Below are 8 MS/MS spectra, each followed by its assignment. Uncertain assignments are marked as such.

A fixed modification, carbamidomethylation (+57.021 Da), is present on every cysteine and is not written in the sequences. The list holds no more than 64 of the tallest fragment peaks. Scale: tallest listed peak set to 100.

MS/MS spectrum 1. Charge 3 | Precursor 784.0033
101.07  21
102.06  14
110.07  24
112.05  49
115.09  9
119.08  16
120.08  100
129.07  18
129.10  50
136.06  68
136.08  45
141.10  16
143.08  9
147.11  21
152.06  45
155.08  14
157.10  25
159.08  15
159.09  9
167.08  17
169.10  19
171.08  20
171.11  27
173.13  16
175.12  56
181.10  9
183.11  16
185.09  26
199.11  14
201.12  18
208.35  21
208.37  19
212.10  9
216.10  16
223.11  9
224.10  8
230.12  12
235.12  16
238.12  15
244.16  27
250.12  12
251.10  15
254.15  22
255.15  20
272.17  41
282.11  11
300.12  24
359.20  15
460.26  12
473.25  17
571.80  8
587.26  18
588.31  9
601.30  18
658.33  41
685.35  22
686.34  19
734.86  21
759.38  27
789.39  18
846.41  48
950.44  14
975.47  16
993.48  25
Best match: GASPSDFGT[+79.9663]PTSATFSTGQNSPR - unlikely, 30% / GASPSDFGTPTS[+79.9663]ATFSTGQNSPR - unlikely, 25% / GASPSDFGTPTSAT[+79.9663]FSTGQNSPR - unlikely, 15% / GASPS[+79.9663]DFGTPTSATFSTGQNSPR - unlikely, 10%
Same sequence; the site is what is uncertain.
Interpreted peaks for the first candidate: y(1) at 175.12; y(2) at 272.17; y(3) at 359.20; y(4) at 473.25; y(5) at 601.30; y(6) at 658.33; y(7) at 759.38; y(8) at 846.41; y(9) at 993.48; b(2) at 129.07; b(3) at 216.10; y(2)-17 at 255.15; y(9)-18 at 975.47; a(2) at 101.07; PSD-18 internal at 282.11; PSD internal at 300.12; imm. F at 120.08

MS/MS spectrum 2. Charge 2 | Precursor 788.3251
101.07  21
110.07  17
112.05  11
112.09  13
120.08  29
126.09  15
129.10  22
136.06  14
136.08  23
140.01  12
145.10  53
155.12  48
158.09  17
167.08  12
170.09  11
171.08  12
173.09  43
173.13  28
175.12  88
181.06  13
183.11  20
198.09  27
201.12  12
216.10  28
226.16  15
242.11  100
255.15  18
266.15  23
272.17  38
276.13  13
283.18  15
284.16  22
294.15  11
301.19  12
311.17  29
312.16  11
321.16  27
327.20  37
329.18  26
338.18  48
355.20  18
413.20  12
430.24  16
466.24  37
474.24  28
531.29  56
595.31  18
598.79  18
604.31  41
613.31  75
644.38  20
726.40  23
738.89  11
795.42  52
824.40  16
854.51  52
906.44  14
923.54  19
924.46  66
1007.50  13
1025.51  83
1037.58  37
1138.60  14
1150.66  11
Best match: TAS[+79.9663]LTES[+79.9663]IFQYR - probable, 95%
PTMs: phosphorylation on S3 and phosphorylation on S7
Chemical formula: C63H100N16O27P2
Interpreted peaks: y(1) at 175.12; y(2) at 338.18; y(3) at 466.24; y(4) at 613.31; y(5) at 726.40; b(2) at 173.09; y(1)-17 at 158.09; y(2)-17 at 321.16; y(4)-18 at 595.31; y(6)-98 at 795.42; y(7)-98 at 924.46; y(8)-98 at 1025.51; y(9)-98 at 1138.60; b(3)-98 at 242.11; b(4)-98 at 355.20; a(2) at 145.10; FQ internal at 276.13; imm. Q at 101.07; imm. R-17 at 112.09; imm. F at 120.08; imm. Y at 136.08

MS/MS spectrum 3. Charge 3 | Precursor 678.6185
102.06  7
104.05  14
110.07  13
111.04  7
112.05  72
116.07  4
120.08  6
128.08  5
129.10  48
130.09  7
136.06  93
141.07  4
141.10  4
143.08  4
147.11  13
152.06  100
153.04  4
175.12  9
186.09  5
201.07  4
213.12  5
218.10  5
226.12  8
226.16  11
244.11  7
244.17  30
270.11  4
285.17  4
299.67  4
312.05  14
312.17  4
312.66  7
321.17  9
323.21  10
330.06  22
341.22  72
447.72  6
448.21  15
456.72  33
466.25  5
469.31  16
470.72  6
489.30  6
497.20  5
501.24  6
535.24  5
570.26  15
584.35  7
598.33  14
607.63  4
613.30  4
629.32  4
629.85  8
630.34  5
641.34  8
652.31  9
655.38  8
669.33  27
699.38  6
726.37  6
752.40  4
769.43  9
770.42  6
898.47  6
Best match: QRTDS[+79.9663]VMS[+79.9663]AENADKPPK - probable, 90% / QRT[+79.9663]DSVMS[+79.9663]AENADKPPK - unlikely, 5%
Same sequence; the site is what is uncertain.
PTMs: phosphorylation on S5 and phosphorylation on S8
Chemical formula: C76H130N24O35P2S
Interpreted peaks for the first candidate: y(1) at 147.11; y(2) at 244.17; y(3) at 341.22; y(4) at 469.31; y(5) at 584.35; y(6) at 655.38; y(7) at 769.43; y(8) at 898.47; b(2) at 285.17; b(4) at 501.24; y(1)-18 at 129.10; y(1)-17 at 130.09; y(2)-18 at 226.16; y(3)-18 at 323.21; y(7)-17 at 752.40; b(5)-98 at 570.26; b(6)-98 at 669.33; imm. E at 102.06; imm. M at 104.05; y(7) isotope at 770.42

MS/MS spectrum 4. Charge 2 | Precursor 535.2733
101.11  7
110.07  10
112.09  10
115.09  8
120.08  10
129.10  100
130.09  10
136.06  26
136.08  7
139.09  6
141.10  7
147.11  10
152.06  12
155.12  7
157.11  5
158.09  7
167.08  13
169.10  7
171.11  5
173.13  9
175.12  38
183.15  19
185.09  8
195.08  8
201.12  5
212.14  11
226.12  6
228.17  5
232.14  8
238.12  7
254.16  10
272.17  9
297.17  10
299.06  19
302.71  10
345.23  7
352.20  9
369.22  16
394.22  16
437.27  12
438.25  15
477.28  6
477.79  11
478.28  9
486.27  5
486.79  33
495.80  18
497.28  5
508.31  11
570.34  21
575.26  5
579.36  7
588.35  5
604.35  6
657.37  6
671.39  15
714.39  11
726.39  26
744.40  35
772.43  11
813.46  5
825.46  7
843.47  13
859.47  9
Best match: KVSS[+79.9663]TQALR - likely, 65% / KVSST[+79.9663]QALR - unlikely, 25% / KVS[+79.9663]STQALR - unlikely, 10%
Same sequence; the site is what is uncertain.
Interpreted peaks for the first candidate: y(1) at 175.12; y(5) at 588.35; b(2) at 228.17; y(1)-18 at 157.11; y(1)-17 at 158.09; y(5)-18 at 570.34; y(6)-98 at 657.37; y(7)-98 at 744.40; y(8)-98 at 843.47; a(1) at 101.11; parent-98^2+ at 486.27; imm. R-17 at 112.09

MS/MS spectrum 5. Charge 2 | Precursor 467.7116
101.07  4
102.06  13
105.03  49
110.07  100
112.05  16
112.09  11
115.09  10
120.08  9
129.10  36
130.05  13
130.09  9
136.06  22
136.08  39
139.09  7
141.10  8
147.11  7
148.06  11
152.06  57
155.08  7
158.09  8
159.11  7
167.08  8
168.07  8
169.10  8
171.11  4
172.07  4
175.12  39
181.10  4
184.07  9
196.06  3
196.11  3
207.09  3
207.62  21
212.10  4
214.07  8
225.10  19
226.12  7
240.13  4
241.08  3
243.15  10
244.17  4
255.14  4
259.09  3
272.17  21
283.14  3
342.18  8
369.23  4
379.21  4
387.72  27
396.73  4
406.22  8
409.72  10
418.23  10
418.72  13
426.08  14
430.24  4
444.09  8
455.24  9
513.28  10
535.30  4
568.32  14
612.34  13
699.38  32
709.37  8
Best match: HSVT[+79.9663]APSR - probable, 95%
PTMs: phosphorylation on T4
Chemical formula: C35H60N13O15P
Interpreted peaks: y(1) at 175.12; y(4) at 430.24; b(2) at 225.10; y(1)-17 at 158.09; y(3)-17 at 342.18; y(5)-98 at 513.28; y(6)-98 at 612.34; y(7)-98 at 699.38; b(2)-18 at 207.09; parent-98^2+ at 418.72; imm. H at 110.07; imm. R-17 at 112.09

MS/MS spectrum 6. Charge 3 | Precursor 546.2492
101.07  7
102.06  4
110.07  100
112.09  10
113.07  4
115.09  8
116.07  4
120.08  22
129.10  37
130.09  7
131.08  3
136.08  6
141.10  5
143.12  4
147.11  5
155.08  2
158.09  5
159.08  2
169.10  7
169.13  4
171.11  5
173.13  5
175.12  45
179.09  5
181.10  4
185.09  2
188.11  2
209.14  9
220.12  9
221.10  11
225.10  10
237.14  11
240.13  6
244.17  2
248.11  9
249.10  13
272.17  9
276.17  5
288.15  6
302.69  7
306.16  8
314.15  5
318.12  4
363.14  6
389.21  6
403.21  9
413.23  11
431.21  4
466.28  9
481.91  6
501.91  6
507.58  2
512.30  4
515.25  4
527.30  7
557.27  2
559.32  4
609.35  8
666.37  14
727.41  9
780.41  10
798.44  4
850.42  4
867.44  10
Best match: QHSIS[+79.9663]HSNGPVHTR - possible, 60% / QHS[+79.9663]ISHSNGPVHTR - unlikely, 35%
Same sequence; the site is what is uncertain.
Interpreted peaks for the first candidate: y(1) at 175.12; y(2) at 276.17; y(3) at 413.23; y(4) at 512.30; y(5) at 609.35; y(6) at 666.37; y(7) at 780.41; y(8) at 867.44; y(1)-17 at 158.09; y(8)-17 at 850.42; b(2)-18 at 248.11; b(2)-17 at 249.10; a(1) at 101.07; GP internal at 155.08; VH-28 internal at 209.14; HS internal at 225.10; VH internal at 237.14; imm. H at 110.07; imm. R-17 at 112.09

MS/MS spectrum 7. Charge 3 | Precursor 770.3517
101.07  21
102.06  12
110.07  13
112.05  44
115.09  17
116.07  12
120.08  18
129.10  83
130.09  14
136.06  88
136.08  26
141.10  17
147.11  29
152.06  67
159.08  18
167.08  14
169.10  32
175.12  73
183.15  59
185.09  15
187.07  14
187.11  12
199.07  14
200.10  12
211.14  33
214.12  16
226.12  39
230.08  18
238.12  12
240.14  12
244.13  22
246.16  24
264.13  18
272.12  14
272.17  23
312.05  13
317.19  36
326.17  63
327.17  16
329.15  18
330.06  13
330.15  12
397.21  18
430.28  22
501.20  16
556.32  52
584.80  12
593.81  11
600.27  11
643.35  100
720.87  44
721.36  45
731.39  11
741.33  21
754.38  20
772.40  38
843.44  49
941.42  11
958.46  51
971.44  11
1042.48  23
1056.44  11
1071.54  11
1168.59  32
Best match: none found

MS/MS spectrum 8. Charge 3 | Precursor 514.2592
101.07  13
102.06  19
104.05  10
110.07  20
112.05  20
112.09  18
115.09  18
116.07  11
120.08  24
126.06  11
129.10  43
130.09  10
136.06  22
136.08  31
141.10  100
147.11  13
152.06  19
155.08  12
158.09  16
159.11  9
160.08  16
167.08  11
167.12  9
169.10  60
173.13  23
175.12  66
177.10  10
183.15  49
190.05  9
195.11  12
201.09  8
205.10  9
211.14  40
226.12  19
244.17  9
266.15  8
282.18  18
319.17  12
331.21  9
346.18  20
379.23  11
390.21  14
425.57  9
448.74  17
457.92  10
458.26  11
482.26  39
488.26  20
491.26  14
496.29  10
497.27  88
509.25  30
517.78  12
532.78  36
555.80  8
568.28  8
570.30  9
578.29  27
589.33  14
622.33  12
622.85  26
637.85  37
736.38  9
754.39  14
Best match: no peptide assigned

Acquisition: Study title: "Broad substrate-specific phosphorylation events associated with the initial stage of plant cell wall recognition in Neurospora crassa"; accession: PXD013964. The sample material stems from Neurospora crassa. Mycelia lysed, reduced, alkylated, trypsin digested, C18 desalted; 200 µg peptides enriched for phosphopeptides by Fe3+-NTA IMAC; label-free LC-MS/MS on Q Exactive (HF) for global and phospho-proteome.